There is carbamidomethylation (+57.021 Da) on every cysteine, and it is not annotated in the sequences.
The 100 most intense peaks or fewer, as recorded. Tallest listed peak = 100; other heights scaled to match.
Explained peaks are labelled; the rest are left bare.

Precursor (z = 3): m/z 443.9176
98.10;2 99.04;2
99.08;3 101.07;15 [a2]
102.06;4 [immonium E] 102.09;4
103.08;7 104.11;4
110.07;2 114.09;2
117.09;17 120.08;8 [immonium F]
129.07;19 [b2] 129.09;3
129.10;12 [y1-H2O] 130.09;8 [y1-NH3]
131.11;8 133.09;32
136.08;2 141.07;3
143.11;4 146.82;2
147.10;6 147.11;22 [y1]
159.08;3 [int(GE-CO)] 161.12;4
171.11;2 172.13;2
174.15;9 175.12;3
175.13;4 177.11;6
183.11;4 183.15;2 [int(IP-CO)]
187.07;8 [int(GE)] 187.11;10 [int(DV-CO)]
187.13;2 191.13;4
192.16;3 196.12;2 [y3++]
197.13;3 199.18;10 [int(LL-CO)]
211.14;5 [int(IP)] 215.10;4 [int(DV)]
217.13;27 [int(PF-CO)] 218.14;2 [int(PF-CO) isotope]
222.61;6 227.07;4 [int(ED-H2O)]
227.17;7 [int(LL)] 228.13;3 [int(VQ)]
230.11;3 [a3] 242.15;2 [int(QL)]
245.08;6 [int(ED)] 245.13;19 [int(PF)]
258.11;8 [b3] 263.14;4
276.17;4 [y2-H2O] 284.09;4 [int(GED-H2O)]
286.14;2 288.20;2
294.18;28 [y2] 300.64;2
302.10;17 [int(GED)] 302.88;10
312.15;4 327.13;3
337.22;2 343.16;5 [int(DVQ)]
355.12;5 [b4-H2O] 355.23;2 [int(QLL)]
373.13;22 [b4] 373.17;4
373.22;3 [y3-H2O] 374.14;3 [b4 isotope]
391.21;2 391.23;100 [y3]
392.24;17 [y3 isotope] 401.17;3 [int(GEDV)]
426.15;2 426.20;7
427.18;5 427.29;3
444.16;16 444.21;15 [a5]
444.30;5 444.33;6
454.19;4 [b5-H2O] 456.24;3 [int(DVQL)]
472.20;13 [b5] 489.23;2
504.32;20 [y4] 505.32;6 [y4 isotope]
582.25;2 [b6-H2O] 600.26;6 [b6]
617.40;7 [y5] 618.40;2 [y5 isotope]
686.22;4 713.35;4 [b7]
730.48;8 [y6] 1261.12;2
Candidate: AGEDVQLLIPFK (very high)
Mods: none | Precursor error: -2.3 ppm | Intensity explained: 68% | Bond coverage: 10 of 11 | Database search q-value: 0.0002 | Neutral mass: 1328.731 Da | Residues whose order the peaks leave open: A1-G2

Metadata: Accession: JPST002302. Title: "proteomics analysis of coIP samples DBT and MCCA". The biological material was derived from Mus musculus. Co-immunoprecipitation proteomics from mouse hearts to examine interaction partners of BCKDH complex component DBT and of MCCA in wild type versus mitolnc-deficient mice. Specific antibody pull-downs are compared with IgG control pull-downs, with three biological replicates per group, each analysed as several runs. Sample conditions: genotype: wild type; treatment: anti-MCCA antibody pull-down. Digestion was done with trypsin. Instrument and fragmentation method: Q Exactive, HCD.